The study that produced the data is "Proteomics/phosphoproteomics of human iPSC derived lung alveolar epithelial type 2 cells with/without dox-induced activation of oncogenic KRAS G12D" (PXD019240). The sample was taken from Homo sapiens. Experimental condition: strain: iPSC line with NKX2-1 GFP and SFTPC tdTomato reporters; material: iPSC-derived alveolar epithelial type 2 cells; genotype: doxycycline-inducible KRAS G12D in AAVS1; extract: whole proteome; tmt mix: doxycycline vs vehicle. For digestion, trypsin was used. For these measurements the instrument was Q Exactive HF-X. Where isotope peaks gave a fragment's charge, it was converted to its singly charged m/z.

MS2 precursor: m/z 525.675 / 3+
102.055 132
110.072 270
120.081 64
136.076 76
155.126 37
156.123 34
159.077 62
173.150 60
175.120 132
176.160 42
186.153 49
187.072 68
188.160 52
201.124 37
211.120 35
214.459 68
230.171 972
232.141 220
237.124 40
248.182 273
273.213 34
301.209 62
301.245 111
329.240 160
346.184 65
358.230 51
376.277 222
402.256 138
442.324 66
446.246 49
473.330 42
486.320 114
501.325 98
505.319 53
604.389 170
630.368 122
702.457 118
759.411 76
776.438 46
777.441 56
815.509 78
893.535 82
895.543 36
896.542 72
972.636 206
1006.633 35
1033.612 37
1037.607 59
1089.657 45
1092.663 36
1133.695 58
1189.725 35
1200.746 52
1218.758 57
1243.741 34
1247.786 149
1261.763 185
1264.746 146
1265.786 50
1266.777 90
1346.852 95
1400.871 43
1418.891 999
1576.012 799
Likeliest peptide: [TMT6plex]-VLK[TMT6plex]GDVEK[TMT6plex]
Posterior probability: 90%
Alternatives: none
Modified residues: a TMT 6/10/11-plex tag on the N-terminus, a TMT 6/10/11-plex tag on K3 and a TMT 6/10/11-plex tag on K8 | Formula: C63[13C]12H130N13[15N]3O19 | Calculated mass: 1574.0012 Da | Cleavages seen: 6 of 7 | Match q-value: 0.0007 | From protein: Actin-related protein 2 (ACTR2, P61160) | Position in protein: 329-336 | Species: Homo sapiens | Observed mass: 1574.003 Da
Fragment assignments: 102.055 (E immonium), 230.171 (whole tag), 301.245 (a1), 329.240 (b1), 376.277 (y1), 442.324 (b2), 486.320 (b5^2), 505.319 (y2), 604.389 (y3), 759.411 (y5-NH3), 776.438 (y5), 1133.695 (y6)